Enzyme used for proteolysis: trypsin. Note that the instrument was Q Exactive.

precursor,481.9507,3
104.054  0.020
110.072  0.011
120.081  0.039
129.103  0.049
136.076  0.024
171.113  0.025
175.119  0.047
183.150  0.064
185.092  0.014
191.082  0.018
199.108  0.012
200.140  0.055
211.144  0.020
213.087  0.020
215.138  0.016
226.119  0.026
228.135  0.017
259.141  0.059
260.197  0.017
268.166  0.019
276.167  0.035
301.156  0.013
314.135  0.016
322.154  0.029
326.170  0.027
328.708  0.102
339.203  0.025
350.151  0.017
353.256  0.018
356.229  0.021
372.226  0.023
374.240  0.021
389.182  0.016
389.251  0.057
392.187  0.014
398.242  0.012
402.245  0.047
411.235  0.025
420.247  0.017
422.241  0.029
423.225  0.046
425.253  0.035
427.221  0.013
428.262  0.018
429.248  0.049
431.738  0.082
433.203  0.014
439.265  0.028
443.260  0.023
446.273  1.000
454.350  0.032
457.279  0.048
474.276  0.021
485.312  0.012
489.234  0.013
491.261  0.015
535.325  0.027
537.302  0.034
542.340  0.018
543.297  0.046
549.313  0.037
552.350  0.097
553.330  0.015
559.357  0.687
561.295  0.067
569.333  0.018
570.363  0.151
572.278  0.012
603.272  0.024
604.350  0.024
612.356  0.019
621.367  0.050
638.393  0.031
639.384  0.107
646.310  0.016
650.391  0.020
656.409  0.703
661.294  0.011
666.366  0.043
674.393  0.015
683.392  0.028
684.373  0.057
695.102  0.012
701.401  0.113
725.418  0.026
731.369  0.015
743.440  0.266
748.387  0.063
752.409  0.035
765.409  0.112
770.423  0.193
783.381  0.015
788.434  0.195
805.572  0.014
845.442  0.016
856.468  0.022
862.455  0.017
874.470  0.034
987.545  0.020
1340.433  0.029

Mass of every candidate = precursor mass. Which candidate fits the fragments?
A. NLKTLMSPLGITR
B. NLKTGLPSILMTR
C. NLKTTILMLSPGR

A.

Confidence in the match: 0.99
Fragment annotation:
imm M	104.054
internal LG	171.113
y(1)	175.119
internal PL-CO	183.150
internal SP	185.092
a(2)	200.140
internal PL	211.144
internal TL	215.138
b(2)	228.135
y(2)-NH3	259.141
internal PLG	268.166
y(2)	276.167
y(6)²⁺	328.708
b(3)-NH3	339.203
b(3)	356.229
y(7)²⁺	372.226
y(3)	389.251
y(4)-H2O	428.262
y(4)-NH3	429.248
b(4)-H2O	439.265
y(4)	446.273
b(4)	457.279
internal KTLM	474.276
b(5)-H2O	552.350
b(5)-NH3	553.330
y(5)	559.357
b(5)	570.363
y(6)-H2O	638.393
y(6)-NH3	639.384
y(6)	656.409
b(6)-H2O	683.392
b(6)-NH3	684.373
b(6)	701.401
y(7)	743.440
b(7)-H2O	770.423
b(7)	788.434
y(8)-H2O	856.468